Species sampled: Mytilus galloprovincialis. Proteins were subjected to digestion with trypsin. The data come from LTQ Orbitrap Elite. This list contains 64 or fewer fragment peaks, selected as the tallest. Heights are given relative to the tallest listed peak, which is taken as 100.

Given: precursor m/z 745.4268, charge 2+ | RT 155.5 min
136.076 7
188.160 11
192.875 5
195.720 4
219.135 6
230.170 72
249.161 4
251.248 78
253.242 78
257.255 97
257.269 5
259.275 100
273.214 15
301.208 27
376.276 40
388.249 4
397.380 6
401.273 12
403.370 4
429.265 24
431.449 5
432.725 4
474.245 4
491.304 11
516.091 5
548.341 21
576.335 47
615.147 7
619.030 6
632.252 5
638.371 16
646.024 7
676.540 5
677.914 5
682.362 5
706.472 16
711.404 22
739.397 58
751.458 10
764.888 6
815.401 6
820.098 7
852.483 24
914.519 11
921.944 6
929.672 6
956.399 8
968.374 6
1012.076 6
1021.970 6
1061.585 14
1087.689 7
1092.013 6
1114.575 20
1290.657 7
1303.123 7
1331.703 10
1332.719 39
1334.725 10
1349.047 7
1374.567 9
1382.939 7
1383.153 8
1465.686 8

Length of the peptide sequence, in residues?
Its length is 8 residues.

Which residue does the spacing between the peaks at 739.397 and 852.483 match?
Gap: 113.086 | Match: leucine or isoleucine (L/I) | Residue mass: 113.084

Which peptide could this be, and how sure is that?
{"[+229.1629]-AQFYIFDK[+229.1629]": "very strong"}

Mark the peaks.
m/z 136.08: Imm-Y
m/z 230.17: intact tag
m/z 273.21: a(1)
m/z 301.21: b(1)
m/z 376.28: y(1)
m/z 401.27: a(2)
m/z 429.27: b(2)
m/z 491.30: y(2)
m/z 548.34: a(3)
m/z 576.34: b(3)
m/z 638.37: y(3)
m/z 711.40: a(4)
m/z 739.40: b(4)
m/z 751.46: y(4)
m/z 852.48: b(5)
m/z 914.52: y(5)
m/z 1061.59: y(6)
m/z 1114.58: b(7)